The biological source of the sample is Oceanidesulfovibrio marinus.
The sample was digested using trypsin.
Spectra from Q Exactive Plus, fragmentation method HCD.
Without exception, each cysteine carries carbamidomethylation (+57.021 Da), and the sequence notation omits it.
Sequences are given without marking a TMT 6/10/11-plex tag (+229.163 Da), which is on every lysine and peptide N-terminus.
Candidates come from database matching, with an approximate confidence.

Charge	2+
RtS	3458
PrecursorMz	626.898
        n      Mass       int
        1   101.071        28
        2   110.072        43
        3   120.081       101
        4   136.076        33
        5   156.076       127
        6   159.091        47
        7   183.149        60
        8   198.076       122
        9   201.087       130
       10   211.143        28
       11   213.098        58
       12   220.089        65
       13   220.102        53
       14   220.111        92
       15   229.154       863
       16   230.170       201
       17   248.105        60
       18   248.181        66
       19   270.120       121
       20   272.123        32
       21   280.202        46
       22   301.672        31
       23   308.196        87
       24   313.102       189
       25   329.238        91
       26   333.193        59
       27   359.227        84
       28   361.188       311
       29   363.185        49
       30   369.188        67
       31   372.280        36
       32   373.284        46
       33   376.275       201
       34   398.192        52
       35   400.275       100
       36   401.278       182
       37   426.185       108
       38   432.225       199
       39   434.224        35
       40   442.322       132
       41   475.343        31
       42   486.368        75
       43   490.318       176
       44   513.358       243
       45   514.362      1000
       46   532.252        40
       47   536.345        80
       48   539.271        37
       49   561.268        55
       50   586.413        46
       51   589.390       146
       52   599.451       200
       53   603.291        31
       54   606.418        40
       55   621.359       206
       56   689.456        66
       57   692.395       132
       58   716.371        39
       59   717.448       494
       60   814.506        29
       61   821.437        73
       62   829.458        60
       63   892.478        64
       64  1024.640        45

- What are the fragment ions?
  y2 at 229.154, y5 at 536.345, b1 at 329.238, b2 at 442.322, b3 at 589.390, b4 at 717.448, b5 at 814.506, b7 at 1024.640, y2-H2O at 211.143, a4 at 689.456, internal-PPL at 308.196, imm Q at 101.071, imm F at 120.081, whole tag at 230.170

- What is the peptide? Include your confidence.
  VIFQPPLPL
Reliability: high